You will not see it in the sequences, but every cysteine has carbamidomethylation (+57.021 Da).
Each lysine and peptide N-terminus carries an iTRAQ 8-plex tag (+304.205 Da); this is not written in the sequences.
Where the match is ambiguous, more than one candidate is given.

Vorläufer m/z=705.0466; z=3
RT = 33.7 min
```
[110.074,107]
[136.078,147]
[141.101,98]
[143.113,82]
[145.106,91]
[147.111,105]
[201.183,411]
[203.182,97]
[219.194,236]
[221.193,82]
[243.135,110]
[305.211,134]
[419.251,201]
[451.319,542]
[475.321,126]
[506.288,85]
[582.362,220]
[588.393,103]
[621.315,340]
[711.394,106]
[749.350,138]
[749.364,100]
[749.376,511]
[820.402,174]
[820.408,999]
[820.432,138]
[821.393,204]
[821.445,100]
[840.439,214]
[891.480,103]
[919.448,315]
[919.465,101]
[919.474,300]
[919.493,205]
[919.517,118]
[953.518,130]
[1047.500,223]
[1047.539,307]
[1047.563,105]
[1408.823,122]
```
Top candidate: NSDQAVQILEEMK
Confidence: confident
Close rivals: none found
Modified residues: only the fixed ones | Formula: C76[13C]14H153N23[15N]2O30S | Error: -7.9 ppm | Bond coverage: 12 of 12 | Precursor neutral mass: 2112.118 Da | Order not shown by the fragments: none
Peak assignments: LE internal 243.135, whole tag 305.211, b1 419.251, y1 451.319, b2 506.288, y2 582.362, b3 621.315, y3 711.394, b4 749.376, b5 820.408, y4 840.439, a6 891.480, b6 919.474, y5 953.518, b7 1047.539

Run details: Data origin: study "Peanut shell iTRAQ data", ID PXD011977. The sample derives from Arachis hypogaea. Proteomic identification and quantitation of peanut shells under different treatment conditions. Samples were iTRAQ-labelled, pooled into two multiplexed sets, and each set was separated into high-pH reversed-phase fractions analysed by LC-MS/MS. Recorded for this sample: run type: fraction series; material: shell; extract: high-pH reversed-phase peptide fraction; itraq channels: mixed treatment conditions. The protein sample was treated with trypsin for digestion. Source instrument: TripleTOF 5600.